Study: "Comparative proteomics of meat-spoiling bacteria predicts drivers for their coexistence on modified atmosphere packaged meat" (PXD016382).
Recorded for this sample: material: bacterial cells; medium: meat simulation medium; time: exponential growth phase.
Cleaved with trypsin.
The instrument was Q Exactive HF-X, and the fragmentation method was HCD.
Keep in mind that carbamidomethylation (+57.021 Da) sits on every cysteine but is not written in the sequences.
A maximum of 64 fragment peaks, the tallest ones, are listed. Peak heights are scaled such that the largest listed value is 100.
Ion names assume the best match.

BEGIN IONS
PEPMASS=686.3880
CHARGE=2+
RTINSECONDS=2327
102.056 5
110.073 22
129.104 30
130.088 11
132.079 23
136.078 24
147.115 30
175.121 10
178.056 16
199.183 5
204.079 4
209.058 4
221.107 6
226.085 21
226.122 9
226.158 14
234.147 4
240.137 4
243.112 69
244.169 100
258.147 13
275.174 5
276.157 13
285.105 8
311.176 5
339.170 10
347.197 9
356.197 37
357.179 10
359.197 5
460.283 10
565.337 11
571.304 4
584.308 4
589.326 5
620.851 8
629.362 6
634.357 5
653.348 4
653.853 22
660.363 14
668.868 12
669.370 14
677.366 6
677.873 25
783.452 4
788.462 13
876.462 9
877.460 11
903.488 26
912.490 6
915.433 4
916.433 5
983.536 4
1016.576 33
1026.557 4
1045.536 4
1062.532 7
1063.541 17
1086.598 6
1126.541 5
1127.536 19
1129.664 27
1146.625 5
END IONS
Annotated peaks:
- b2, 243.112
- b3, 356.197
- y9, 1016.576
- y1-18, 129.104
- y1, 147.115
- y10, 1129.664
- y8, 903.488
- prec-17^2, 677.873
- b2-17, 226.085
- y6, 660.363
- y2, 276.157
- y2-18, 258.147
- y7, 788.462
- y10^2, 565.337
- y1-17, 130.088
- b3-17, 339.170
- y4, 460.283
- y3, 347.197
- y11-17^2, 620.851
- b8, 912.490
- y11^2, 629.362
- y5, 589.326
- imm. E, 102.056
- b7, 783.452
- b5, 584.308
Assignment: NQLLDKAELAEK
Assignment confidence: confident
Lower-ranked matches: none close
Chemical formula: C59H102N16O21
Theoretical neutral mass: 1370.7405 Da
Precursor mass error: +15.2 ppm
Explained intensity: 50%
Bonds covered: 11 of 11
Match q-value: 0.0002
Source protein: Uncharacterized protein (RAK27_03275, A0AAW9JSW1)
Protein positions: 101-112
Organism: Carnobacterium maltaromaticum
Observed mass: 1370.761 Da
Residues whose order the peaks leave open: none